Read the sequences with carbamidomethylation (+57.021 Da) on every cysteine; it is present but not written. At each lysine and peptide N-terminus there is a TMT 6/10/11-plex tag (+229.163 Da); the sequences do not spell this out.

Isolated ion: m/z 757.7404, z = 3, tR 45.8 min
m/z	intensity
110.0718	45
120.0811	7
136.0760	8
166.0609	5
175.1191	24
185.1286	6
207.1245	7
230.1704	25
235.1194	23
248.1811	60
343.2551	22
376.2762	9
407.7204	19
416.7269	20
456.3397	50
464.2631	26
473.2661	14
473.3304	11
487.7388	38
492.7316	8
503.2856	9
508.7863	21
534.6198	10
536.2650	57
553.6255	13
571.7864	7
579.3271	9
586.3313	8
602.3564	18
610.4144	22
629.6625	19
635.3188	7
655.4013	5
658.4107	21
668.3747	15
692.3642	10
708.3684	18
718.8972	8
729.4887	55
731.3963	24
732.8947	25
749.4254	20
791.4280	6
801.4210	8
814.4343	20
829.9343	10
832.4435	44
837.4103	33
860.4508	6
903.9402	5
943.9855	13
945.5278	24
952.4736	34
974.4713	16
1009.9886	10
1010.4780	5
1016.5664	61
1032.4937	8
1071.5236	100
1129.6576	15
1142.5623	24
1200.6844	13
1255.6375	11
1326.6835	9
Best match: CLVETLALAPHEEYIQR [95%]
Elemental formula: C98[13C]4H164N25[15N]O30S
Monoisotopic mass: 2270.1932 Da
Taxon: Rattus norvegicus
Precursor neutral mass: 2270.199 Da
Order not shown by the fragments: C1-L2, Y14-Q16
Matched peaks:
* 175.1191 = y1
* 579.3271 = y4
* 708.3684 = y5
* 837.4103 = y6
* 974.4713 = y7
* 487.7388 = y7++
* 1071.5236 = y8
* 536.2650 = y8++
* 1142.5623 = y9
* 571.7864 = y9++
* 1255.6375 = y10
* 1326.6835 = y11
* 503.2856 = b2
* 602.3564 = b3
* 731.3963 = b4
* 832.4435 = b5
* 945.5278 = b6
* 1016.5664 = b7
* 1129.6576 = b8
* 1200.6844 = b9
* 814.4343 = b5-H2O
* 185.1286 = internal LA
* 207.1245 = internal PH-CO
* 235.1194 = internal PH
* 110.0718 = immonium H
* 136.0760 = immonium Y
* 230.1704 = tag ion

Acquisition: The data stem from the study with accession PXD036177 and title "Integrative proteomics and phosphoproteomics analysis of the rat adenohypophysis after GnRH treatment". Taxonomy: Rattus norvegicus. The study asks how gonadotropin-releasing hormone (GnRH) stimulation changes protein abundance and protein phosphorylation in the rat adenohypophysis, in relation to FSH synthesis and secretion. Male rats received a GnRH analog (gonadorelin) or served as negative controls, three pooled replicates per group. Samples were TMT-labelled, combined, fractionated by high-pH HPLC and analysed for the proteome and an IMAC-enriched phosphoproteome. Recorded for this sample: material: adenohypophysis; multiplexed conditions: negative control and GnRH (gonadorelin) treated. The digesting enzyme was trypsin. MS instrument: Q Exactive HF | fragmentation: HCD.